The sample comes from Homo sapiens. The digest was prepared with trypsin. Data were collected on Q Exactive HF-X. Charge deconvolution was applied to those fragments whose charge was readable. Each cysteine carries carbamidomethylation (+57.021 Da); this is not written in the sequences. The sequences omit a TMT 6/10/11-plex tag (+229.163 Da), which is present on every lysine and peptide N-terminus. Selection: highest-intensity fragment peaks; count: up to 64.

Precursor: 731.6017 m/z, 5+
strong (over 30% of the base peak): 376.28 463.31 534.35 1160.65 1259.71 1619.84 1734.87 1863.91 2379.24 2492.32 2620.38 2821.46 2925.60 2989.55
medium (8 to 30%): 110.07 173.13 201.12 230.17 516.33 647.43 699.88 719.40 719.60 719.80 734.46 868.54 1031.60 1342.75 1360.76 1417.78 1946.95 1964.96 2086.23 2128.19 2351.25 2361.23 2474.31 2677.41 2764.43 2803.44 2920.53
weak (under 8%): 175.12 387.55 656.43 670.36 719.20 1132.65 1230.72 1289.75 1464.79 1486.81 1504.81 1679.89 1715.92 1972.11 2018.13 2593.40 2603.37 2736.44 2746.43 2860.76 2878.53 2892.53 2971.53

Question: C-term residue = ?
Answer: Lysine, written K.

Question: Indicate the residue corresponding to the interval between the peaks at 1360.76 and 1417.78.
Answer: The gap comes to 57.02. The residue that fits is glycine (G), residue mass 57.02.

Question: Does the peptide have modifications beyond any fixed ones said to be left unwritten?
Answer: No, there is none to report.

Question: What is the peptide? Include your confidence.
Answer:
  SKGHYEVTGSDDETGKLQGSGVSLASK (confident, 99%)

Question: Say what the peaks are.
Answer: 110.07 (imm. H), 173.13 (int VT-CO), 201.12 (int VT), 230.17 (intact tag), 376.28 (y1+), 387.55 (b6+++), 463.31 (y2+), 516.33 (y3-H2O+), 534.35 (y3+), 647.43 (y4+), 656.43 (int GKLQ), 734.46 (y5+), 868.54 (b4+), 1031.60 (b5+), 1132.65 (a6+), 1160.65 (b6+), 1259.71 (b7+), 1342.75 (b8-H2O+), 1360.76 (b8+), 1417.78 (b9+), 1486.81 (b10-H2O+), 1504.81 (b10+), 1619.84 (b11+), 1734.87 (b12+), 1863.91 (b13+), 1946.95 (b14-H2O+), 1964.96 (b14+), 2018.13 (y16-NH3+), 2351.25 (a16+), 2361.23 (b16-H2O+), 2379.24 (b16+), 2474.31 (b17-H2O+), 2492.32 (b17+), 2603.37 (b18-NH3+), 2620.38 (b18+), 2677.41 (b19+), 2736.44 (a20+), 2746.43 (b20-H2O+), 2764.43 (b20+), 2803.44 (b21-H2O+), 2821.46 (b21+), 2892.53 (a22+), 2920.53 (b22+), 2989.55 (b23-H2O+)